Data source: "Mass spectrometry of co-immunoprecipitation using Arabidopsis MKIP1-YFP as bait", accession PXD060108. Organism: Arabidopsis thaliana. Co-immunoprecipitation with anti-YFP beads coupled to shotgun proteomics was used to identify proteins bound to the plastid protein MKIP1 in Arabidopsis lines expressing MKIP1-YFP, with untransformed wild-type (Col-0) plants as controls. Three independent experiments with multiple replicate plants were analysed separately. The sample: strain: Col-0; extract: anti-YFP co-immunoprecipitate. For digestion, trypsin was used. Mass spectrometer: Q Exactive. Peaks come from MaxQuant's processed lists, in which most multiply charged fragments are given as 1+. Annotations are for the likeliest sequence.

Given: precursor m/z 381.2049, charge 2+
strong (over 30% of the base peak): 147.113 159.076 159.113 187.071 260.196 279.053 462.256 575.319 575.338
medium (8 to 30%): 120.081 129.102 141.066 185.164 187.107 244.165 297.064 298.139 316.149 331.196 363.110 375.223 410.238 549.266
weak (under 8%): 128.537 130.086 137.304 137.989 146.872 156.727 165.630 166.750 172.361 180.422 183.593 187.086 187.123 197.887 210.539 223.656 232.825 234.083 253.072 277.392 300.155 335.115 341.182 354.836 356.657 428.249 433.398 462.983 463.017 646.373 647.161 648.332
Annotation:
y1	147.113
y2	260.196
y3	375.223
y4	462.256
y5	575.338
y6	646.373
b2	187.071
b3	300.155
y1-18	129.102
y1-17	130.086
a2	159.076
int LSD-18	298.139
int LSD	316.149
Peptide matches:
1. DALSDLK [secure, 99%]
Modifications: none; Elemental formula: C32H56N8O13; Matched intensity: 46%; Backbone bonds with an ion: 6 of 6; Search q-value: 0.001; Neutral mass: 760.395 Da; Residues whose order the peaks leave open: none